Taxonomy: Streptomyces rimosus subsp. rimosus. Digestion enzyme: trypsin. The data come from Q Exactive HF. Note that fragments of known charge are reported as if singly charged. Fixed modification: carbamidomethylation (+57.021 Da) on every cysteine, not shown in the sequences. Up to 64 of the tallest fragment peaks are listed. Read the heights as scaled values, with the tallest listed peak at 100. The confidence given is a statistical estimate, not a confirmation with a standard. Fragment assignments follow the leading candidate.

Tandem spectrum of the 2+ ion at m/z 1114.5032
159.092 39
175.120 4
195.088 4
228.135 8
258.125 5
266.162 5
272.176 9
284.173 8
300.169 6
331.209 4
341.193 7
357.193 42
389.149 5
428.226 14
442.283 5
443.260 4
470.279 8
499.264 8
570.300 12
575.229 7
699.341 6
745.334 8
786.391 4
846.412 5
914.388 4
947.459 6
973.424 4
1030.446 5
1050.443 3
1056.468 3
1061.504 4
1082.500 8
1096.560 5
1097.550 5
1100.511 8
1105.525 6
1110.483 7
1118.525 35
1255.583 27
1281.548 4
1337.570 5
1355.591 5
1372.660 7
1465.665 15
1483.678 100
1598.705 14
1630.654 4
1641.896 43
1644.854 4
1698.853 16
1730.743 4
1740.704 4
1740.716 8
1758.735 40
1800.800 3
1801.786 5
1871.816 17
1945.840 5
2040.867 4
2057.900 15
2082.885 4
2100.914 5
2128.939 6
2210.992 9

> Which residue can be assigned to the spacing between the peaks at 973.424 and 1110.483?
Gap: 137.059 | Match: histidine (H) | Residue mass: 137.059

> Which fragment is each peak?
284.173 y2 | 341.193 y3 | 428.226 y4 | 499.264 y5 | 570.300 y6 | 699.341 y7 | 846.412 y8 | 947.459 y9 | 1061.504 y10 | 1118.525 y11 | 1255.583 y12 | 1483.678 y14 | 1598.705 y15 | 1758.735 y16 | 1871.816 y17 | 2057.900 y18 | 2128.939 y19 | 357.193 b3 | 470.279 b4 | 745.334 b6 | 973.424 b8 | 1110.483 b9 | 1281.548 b11 | 1800.800 b16 | 266.162 y2-H2O | 1100.511 y11-H2O | 1465.665 y14-H2O | 1740.716 y16-H2O | 2040.867 y18-NH3 | 1056.468 y19-NH3^2 | 442.283 a4 | 1082.500 a9 | 195.088 HG internal | 258.125 AW internal | 272.176 WI-CO internal | 300.169 WI internal | 389.149 ICD internal | 575.229 WICD internal | 159.092 W immonium

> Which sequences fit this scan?
  VAWICDPMHGNTFEAASGHK (prob. 99%)

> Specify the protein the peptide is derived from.
Phospho-2-dehydro-3-deoxyheptonate aldolase (aroH2, A0ABY3Z8L0), residues 347 to 366.

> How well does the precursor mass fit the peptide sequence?
Referenced to the computed m/z of 1114.5042, the error is -0.9 ppm.